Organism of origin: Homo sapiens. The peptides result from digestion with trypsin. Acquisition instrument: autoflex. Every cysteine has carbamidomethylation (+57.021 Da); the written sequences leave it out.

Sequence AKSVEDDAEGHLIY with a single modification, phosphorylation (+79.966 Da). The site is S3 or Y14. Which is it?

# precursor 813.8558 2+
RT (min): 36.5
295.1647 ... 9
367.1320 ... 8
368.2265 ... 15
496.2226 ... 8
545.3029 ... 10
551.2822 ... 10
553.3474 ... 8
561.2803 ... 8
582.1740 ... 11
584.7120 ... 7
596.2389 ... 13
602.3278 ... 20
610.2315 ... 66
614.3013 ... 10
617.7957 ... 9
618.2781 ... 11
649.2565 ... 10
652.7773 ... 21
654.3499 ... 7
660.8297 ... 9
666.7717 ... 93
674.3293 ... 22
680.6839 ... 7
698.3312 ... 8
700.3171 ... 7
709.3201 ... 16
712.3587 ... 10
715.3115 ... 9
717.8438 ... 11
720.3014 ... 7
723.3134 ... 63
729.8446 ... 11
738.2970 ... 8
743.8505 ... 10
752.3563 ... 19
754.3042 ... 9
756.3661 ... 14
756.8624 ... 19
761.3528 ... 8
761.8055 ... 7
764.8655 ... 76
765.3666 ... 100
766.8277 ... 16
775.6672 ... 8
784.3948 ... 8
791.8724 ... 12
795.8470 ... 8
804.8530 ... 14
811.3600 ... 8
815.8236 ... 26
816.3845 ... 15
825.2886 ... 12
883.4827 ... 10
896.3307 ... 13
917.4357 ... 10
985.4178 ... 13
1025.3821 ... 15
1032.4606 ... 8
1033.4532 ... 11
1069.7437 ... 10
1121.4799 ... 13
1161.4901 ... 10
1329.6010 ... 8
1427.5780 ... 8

S3 bears the modification, and the peptide is AKS(+79.97)VEDDAEGHLIY. The ion evidence from b11(2+) at 610.2315, b12(2+) at 666.7717 and b13(2+) at 723.3134 matches a modified S3 and not a modification on Y14.

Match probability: 0.99
What each peak is: y2 = 295.1647, b3 = 367.1320, b4-H3PO4 = 368.2265, y4 = 545.3029, y5 = 602.3278, b11(2+) = 610.2315, b12-H3PO4(2+) = 617.7957, b12(2+) = 666.7717, b13-H3PO4(2+) = 674.3293, b13(2+) = 723.3134, precursor-H3PO4(2+) = 764.8655, precursor-H3PO4(2+) 13C = 765.3666, y7-H2O = 784.3948, precursor-H2O(2+) = 804.8530, b7 = 825.2886, b8 = 896.3307, y8 = 917.4357, b9 = 1025.3821, y9 = 1032.4606, b11-H3PO4 = 1121.4799, y10 = 1161.4901, y12-H3PO4 = 1329.6010, y12 = 1427.5780